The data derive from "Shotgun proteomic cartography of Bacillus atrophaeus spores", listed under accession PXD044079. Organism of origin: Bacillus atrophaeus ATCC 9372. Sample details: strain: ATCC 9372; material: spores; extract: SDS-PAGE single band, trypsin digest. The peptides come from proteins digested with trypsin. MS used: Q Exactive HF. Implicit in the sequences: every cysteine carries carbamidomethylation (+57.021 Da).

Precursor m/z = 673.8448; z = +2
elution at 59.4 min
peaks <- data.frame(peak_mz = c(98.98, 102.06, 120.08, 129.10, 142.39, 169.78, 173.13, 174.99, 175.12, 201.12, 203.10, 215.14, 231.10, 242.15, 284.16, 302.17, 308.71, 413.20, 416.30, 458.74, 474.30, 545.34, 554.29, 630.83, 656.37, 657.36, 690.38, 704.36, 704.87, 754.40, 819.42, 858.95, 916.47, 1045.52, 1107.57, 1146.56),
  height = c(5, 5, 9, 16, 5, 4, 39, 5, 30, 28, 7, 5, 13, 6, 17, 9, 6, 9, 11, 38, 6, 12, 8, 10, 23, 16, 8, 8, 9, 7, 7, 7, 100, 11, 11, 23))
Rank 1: SITEPESESIVR (almost certain, 99%)
Modified residues: none; Monoisotopic mass: 1345.6725 Da; Share of listed intensity explained: 67%; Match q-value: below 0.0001; Protein match: Spore germination protein KA (BATR1942_15845, A0ABM5M1T0); Protein positions: 124-135; Species: Bacillus atrophaeus; Precursor neutral mass: 1345.675 Da; Order not shown by the fragments: S1-I2, S7-E8, S9-V11
Annotation: 916.47: y8 | 173.13: a2 | 458.74: y8(2+) | 175.12: y1 | 201.12: b2 | 1146.56: y10 | 284.16: b3-H2O | 231.10: int TE | 1045.52: y9 | 302.17: b3 | 413.20: b4-H2O | 690.38: y6 | 203.10: int TE-CO | 819.42: y7 | 474.30: y4 | 215.14: int IT | 102.06: immonium E